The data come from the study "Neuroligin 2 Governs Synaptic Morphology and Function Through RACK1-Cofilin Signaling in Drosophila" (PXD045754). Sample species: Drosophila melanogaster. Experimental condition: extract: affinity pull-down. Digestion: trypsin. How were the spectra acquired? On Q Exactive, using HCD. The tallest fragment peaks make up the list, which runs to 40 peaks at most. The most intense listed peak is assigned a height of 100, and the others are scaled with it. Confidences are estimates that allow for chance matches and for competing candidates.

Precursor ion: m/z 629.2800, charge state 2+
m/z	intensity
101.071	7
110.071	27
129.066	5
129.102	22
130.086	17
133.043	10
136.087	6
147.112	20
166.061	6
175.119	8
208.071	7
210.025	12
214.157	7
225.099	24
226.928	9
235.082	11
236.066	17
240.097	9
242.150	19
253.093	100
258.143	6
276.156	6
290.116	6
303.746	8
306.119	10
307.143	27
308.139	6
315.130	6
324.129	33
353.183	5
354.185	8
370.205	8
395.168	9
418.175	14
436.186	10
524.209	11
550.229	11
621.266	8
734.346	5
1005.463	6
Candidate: DHAAELANEC(cam)K, near certain
Monoisotopic mass: 1256.5456 Da
Mass error: -0.1 ppm
Explained intensity: 71%
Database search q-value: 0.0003
Measured neutral mass: 1256.545 Da
Residues the ladder does not order: D1-H2
Peak labels:
101.071	7	unknown
110.071	27	imm. H
129.066	5	unknown
129.102	22	y(1)-H2O
130.086	17	y(1)-NH3
133.043	10	imm. C(cam)
136.087	6	unknown
147.112	20	y(1)
166.061	6	unknown
175.119	8	unknown
208.071	7	unknown
210.025	12	unknown
214.157	7	unknown
225.099	24	a(2)
226.928	9	unknown
235.082	11	b(2)-H2O
236.066	17	unknown
240.097	9	unknown
242.150	19	unknown
253.093	100	b(2)
258.143	6	unknown
276.156	6	unknown
290.116	6	y(2)-NH3
303.746	8	unknown
306.119	10	b(3)-H2O
307.143	27	y(2)
308.139	6	unknown
315.130	6	int. ANE
324.129	33	b(3)
353.183	5	unknown
354.185	8	unknown
370.205	8	unknown
395.168	9	b(4)
418.175	14	y(3)-H2O
436.186	10	y(3)
524.209	11	b(5)
550.229	11	y(4)
621.266	8	y(5)
734.346	5	y(6)
1005.463	6	y(9)